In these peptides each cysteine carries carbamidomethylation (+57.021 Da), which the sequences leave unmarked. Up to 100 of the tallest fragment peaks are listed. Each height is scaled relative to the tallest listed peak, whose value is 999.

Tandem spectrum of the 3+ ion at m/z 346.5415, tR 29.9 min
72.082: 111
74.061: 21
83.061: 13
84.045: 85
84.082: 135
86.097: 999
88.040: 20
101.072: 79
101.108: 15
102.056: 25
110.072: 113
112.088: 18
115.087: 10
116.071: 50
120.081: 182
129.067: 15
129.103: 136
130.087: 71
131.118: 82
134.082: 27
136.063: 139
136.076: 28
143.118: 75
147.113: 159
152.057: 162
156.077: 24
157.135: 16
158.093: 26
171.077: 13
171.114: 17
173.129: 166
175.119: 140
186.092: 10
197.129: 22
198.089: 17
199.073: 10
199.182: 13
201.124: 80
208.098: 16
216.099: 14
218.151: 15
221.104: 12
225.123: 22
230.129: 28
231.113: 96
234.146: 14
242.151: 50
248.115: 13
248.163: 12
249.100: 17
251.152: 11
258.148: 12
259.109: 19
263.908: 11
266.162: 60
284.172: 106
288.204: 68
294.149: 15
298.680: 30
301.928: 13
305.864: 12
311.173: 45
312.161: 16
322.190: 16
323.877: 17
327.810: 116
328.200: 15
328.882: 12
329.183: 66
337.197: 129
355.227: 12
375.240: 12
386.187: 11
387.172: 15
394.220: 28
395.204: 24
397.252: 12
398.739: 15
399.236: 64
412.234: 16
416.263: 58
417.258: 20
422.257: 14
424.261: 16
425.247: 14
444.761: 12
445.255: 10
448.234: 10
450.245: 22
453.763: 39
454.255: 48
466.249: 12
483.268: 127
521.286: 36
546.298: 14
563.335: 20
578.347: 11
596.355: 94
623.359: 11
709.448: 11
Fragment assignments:
  147.11 y1
  74.06 y1++
  284.17 y2
  412.23 y3
  483.27 y4
  596.36 y5
  298.68 y5++
  709.45 y6
  355.23 y6++
  398.74 y7++
  242.15 b2
  329.18 b3
  129.10 y1-H2O
  130.09 y1-NH3
  266.16 y2-H2O
  394.22 y3-H2O
  395.20 y3-NH3
  466.25 y4-NH3
  453.76 y8-H2O++
  454.26 y8-NH3++
  225.12 b2-NH3
  311.17 b3-H2O
  312.16 b3-NH3
  424.26 b4-H2O
  425.25 b4-NH3
  173.13 SL-CO internal
  198.09 QS-H2O internal
  201.12 SL internal
  216.10 QS internal
  450.25 LAQH internal
  84.05 Imm-Q-NH3
  84.08 Imm-K-NH3
  86.10 Imm-L/I
  101.07 Imm-Q
  101.11 Imm-K
  110.07 Imm-H
Proposed sequence: LQSLLAQHK
Posterior probability: 0.99
Elemental formula: C46H80N14O13 | Theoretical neutral mass: 1036.6029 Da | Share of listed intensity explained: 57% | Cleavages seen: 7 of 8 | Protein match: Nesprin-3 (SYNE3, Q6ZMZ3) | Residues: 543-551 | Observed mass: 1036.603 Da | Order not fixed by the main ion series: L1-Q2

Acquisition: The sample analysed here came from Homo sapiens. Conditions of this sample: treatment: vehicle (DMSO); time: 7 h; method: label-free. Proteolysis: trypsin. Ion dissociation was performed by HCD.